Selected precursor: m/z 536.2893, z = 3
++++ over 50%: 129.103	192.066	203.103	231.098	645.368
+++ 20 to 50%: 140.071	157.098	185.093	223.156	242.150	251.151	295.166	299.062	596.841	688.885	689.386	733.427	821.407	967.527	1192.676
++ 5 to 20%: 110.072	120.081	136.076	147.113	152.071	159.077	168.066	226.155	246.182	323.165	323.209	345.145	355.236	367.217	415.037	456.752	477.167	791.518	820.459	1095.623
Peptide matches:
#1 TESPPKFSPNYIVK: very strong, 99%
PTMs: none | Molecular formula: C75H115N17O22 | Precursor error: +3.6 ppm | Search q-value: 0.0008 | Taxon: Diaphorina citri | Neutral mass: 1605.846 Da
Peaks accounted for: 120.081 Imm-F | 129.103 y1-H2O | 136.076 Imm-Y | 147.113 y1 | 157.098 internal SP-CO | 185.093 internal SP | 203.103 a2 | 226.155 internal PK | 231.098 b2 | 246.182 y2 | 323.209 internal PPK | 367.217 y6^2+ | 596.841 y10^2+ | 645.368 y11^2+ | 688.885 y12^2+ | 689.386 y12^2+ iso1 | 733.427 y6 | 820.459 y7 | 967.527 y8 | 1095.623 y9 | 1192.676 y10

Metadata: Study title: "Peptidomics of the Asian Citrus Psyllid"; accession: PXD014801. This sample is of Diaphorina citri origin. Protease: none. MS instrument: Orbitrap Fusion Lumos.